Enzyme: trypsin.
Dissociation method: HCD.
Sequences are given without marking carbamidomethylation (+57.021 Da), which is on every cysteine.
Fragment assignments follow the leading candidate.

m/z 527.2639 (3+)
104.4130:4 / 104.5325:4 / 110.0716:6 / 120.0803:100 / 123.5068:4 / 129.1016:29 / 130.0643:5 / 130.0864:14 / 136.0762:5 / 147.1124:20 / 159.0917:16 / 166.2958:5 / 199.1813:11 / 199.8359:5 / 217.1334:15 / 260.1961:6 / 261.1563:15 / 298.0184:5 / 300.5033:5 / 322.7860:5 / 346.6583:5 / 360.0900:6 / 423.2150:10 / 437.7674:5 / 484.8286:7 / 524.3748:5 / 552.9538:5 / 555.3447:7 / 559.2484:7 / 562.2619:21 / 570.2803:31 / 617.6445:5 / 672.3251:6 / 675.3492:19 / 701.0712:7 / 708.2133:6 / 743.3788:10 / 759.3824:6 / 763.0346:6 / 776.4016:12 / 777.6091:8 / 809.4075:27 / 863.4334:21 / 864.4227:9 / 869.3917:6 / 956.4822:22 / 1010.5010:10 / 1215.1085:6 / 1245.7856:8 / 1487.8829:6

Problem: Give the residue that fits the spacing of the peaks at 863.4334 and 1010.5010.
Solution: It works out to 147.0676, which fits phenylalanine (F) (residue mass 147.0684).

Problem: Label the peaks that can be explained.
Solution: {"120.08": "immonium F", "570.28": "b4", "129.10": "y1-H2O", "863.43": "y7", "562.26": "y4", "147.11": "y1", "675.35": "y5", "159.09": "immonium W", "261.16": "y2", "130.09": "y1-NH3", "776.40": "y6", "423.22": "b3", "1010.50": "y8", "110.07": "immonium H"}

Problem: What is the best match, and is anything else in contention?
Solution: (ac)-RHSFFSTIDWNK, probability 99%

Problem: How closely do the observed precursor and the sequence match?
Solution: The m/z should be 527.2599 in theory, so the error is +7.6 ppm.

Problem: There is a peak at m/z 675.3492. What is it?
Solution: The identity of the m/z 675.3492 peak is y5: the last 5 residues (IDWNK), charge 1+.

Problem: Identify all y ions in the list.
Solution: y1, y2, y4, y5, y6, y7 and y8.